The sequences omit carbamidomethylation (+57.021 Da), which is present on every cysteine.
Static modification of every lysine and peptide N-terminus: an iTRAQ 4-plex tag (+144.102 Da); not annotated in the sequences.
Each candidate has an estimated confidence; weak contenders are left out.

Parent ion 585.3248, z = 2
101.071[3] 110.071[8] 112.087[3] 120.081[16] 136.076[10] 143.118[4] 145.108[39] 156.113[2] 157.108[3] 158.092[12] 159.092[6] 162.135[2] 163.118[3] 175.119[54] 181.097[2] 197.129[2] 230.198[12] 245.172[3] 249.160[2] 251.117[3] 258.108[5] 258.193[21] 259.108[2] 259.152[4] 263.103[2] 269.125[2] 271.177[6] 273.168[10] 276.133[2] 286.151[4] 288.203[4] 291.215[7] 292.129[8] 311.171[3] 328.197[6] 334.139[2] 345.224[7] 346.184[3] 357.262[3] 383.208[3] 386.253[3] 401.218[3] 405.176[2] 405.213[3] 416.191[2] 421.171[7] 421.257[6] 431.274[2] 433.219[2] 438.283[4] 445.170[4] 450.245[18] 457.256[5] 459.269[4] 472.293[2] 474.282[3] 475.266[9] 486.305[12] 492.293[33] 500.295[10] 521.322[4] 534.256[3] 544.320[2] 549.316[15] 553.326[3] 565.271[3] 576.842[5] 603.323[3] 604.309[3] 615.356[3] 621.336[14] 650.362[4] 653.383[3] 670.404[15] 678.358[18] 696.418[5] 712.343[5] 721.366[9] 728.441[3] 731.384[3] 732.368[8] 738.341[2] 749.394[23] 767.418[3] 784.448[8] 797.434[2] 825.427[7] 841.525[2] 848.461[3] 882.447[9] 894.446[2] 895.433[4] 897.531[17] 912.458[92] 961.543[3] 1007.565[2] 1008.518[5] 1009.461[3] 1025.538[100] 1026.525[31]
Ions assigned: y1 (175.12), y2 (288.20), y3 (345.22), y4 (492.29), y5 (621.34), y5^2+ (311.17), y6 (749.39), y7 (912.46), b1 (258.19), b2 (421.26), b3 (549.32), b4 (678.36), b5 (825.43), b6 (882.45), y1-18 (157.11), y1-17 (158.09), y2-17 (271.18), y3-17 (328.20), y4-18 (474.28), y4-17 (475.27), y5-18 (603.32), y5-17 (604.31), y6-18 (731.38), y6-17 (732.37), y7-18 (894.45), y7-17 (895.43), a1 (230.20), a3 (521.32), a4 (650.36), a5 (797.43), internal QE (258.11), internal YQ (292.13), internal EFG (334.14), internal QEF (405.18), internal YQE (421.17), Imm-Q (101.07), Imm-R-17 (112.09), Imm-F (120.08), Imm-Y (136.08), tag ion (145.11)
Assignment: LYQEFGIR - high
Bonds covered: 7 of 7; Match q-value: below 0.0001; Measured neutral mass: 1168.635 Da; Order taken from the database: none

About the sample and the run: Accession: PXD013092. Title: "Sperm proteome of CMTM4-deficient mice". The sample under study is from Mus musculus. Sample conditions: material: sperm; itraq mix: Cmtm4 knockout and wild type. Enzyme: trypsin. Data were collected on Q Exactive.